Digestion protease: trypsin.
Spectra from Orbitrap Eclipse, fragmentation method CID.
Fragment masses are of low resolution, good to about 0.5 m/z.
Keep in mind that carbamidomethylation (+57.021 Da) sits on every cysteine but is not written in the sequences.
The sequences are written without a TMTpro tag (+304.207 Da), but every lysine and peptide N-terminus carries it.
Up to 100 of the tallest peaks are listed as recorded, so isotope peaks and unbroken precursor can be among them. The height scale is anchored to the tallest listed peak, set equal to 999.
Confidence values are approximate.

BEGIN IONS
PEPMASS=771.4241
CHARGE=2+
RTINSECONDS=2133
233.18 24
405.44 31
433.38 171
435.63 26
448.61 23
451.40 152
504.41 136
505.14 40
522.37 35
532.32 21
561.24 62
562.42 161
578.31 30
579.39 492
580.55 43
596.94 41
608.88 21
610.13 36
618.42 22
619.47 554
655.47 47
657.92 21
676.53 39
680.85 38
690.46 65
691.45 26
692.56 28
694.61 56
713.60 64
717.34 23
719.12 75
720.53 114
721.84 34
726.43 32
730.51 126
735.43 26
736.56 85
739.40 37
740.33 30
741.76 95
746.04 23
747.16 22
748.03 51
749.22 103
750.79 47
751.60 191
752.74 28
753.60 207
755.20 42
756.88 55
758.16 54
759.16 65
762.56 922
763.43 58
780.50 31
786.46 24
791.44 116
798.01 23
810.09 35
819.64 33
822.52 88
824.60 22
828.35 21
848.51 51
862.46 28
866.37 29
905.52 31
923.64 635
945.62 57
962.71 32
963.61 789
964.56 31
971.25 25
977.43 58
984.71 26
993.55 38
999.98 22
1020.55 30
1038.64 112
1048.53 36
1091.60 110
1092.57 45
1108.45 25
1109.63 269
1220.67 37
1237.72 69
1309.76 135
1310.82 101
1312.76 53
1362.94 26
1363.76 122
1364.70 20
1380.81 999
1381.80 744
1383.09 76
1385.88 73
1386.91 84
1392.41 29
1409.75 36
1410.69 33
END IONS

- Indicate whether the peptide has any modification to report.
  No, nothing to report.

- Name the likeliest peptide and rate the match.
  QADTAGDQK
Match confidence: 99%

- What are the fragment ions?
  762.56 is p-H2O++, 963.61 is b7+, 923.64 is y6+, 619.47 is b3+, 579.39 is y2+, 1109.63 is y8+, 751.60 is y4+, 433.38 is b1+, 562.42 is y2-NH3+, 451.40 is y1+, 504.41 is b2+, 791.44 is b5+, 720.53 is b4+, 1038.64 is y7+, 1091.60 is b8+, 822.52 is y5+, 945.62 is b7-H2O+, 694.61 is y3+, 848.51 is b6+, 580.55 is y2+ isotope, 676.53 is y3-H2O+, 905.52 is y6-H2O+, 405.44 is a1+, 964.56 is b7+ isotope, 1020.55 is y7-H2O+, 752.74 is y4+ isotope

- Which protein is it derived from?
  Serine protease (DEJ46_01120, A0A5P2ANH1), residues 135 to 143.

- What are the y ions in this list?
  y1, y2, y3, y4, y5, y6, y7 and y8.